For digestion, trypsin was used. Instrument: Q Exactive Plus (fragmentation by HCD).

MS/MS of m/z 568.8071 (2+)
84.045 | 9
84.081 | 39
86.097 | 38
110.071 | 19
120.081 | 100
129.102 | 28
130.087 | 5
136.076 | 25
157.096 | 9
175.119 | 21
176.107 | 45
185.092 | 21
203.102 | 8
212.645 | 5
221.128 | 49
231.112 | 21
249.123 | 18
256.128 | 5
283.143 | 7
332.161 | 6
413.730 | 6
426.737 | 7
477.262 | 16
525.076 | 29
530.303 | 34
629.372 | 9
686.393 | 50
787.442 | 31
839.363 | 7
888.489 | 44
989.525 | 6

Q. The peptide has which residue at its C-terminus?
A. Arginine, symbol R.

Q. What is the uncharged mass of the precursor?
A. 1135.600 Da, obtained as 2 × (m/z − 1.00728).

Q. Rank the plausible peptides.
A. FTTTGVANGIR
Probability correct: 99%
Alternatives: none

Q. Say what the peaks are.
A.
- imm(F), 120.081
- y7, 686.393
- a2, 221.128
- y9, 888.489
- imm(L/I), 86.097
- y5, 530.303
- y8, 787.442
- GV-CO internal, 129.102
- y1, 175.119
- b2-H2O, 231.112
- TT-H2O internal, 185.092
- b2, 249.123
- GV internal, 157.096
- y6, 629.372
- TT internal, 203.102
- b3-H2O, 332.161

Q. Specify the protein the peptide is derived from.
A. UDP-N-acetylmuramate--L-alanine ligase (murC, B8H086), residues 326 to 336.

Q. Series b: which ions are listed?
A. b2.